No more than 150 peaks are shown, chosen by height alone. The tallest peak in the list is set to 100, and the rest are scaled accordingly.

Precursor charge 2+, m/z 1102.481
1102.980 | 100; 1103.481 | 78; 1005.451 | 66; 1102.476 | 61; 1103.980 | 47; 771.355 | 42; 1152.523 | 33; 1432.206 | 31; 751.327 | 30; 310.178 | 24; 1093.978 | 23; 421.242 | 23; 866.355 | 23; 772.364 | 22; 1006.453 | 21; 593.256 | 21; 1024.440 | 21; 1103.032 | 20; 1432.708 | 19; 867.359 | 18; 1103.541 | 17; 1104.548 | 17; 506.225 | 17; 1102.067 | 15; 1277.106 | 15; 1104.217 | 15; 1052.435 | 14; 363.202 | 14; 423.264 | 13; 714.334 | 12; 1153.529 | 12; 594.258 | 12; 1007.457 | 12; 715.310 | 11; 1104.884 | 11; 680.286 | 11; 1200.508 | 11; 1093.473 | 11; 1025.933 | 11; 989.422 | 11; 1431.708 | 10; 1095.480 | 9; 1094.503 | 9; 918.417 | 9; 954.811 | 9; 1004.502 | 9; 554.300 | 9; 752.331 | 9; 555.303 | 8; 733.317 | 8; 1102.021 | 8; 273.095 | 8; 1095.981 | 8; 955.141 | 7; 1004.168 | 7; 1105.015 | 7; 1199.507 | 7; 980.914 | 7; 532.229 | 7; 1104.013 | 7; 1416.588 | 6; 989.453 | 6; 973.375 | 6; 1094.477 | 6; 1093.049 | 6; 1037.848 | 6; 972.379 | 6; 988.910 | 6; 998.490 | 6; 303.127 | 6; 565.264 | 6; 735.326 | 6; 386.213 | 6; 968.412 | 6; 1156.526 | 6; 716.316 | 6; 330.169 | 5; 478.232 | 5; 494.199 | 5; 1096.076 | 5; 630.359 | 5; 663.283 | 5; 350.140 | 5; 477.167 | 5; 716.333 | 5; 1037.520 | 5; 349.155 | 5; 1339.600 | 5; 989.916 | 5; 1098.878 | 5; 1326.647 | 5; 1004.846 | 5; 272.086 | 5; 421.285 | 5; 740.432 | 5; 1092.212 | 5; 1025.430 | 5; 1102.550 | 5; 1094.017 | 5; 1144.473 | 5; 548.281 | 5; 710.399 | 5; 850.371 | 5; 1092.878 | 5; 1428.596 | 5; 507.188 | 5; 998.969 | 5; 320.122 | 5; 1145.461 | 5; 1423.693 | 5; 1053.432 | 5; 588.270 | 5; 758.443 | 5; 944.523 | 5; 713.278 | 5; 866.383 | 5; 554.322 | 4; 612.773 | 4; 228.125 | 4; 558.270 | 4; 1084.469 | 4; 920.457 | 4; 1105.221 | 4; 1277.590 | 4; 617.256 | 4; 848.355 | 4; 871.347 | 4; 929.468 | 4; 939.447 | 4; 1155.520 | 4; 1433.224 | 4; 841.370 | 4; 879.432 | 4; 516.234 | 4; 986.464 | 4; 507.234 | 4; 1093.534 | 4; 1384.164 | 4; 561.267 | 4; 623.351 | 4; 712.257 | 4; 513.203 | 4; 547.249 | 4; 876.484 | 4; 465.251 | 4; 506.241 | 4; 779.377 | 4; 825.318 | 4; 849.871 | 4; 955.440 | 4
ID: GVAYDSSADWFSFGC(cam)MLYK [very strong, 99%]
Theoretical neutral mass: 2202.9391 Da | Explained intensity: 52% | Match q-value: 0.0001 | Observed mass: 2202.947 Da | Residues whose order the peaks leave open: G1-V2, Y4-D5, Y18-K19
Fragment ions: 310.18 (y2 +YK) | 423.26 (y3 +L) | 554.30 (y4 +M) | 714.33 (y5 +C(cam)) | 771.36 (y6 +G) | 918.42 (y7 +F) | 1005.45 (y8 +S) | 1152.52 (y9 +F) | 849.87 (y14^2+) | 988.91 (y16^2+ +YD) | 1024.44 (y17^2+ +A) | 506.23 (b5) | 593.26 (b6 +S) | 680.29 (b7 +S) | 751.33 (b8 +A) | 866.36 (b9 +D) | 1052.44 (b10 +W) | 1199.51 (b11 +F) | 841.37 (y14-17^2+) | 733.32 (b8-18) | 848.36 (b9-18) | 478.23 (a5) | 565.26 (a6) | 1093.47 (precursor-18^2+) | 1093.98 (precursor-17^2+) | 1102.48 (precursor^2+) | 594.26 (b6 13C) | 752.33 (b8 13C) | 772.36 (y6 13C) | 850.37 (y14^2+ 13C) | 867.36 (b9 13C) | 1006.45 (y8 13C) | 1007.46 (y8 13C2) | 1053.43 (b10 13C) | 1094.48 (precursor-17^2+ 13C) | 1102.98 (precursor^2+ 13C) | 1103.48 (precursor^2+ 13C2) | 1103.98 (precursor^2+ 13C3) | 1153.53 (y9 13C)

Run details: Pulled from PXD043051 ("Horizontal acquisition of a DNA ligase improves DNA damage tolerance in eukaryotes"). organism=Adineta vaga. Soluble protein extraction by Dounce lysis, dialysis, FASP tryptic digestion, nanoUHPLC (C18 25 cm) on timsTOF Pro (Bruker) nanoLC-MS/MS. Recorded for this sample: material: whole animal soluble protein extract. Cleaved with trypsin. Instrument = timsTOF Pro.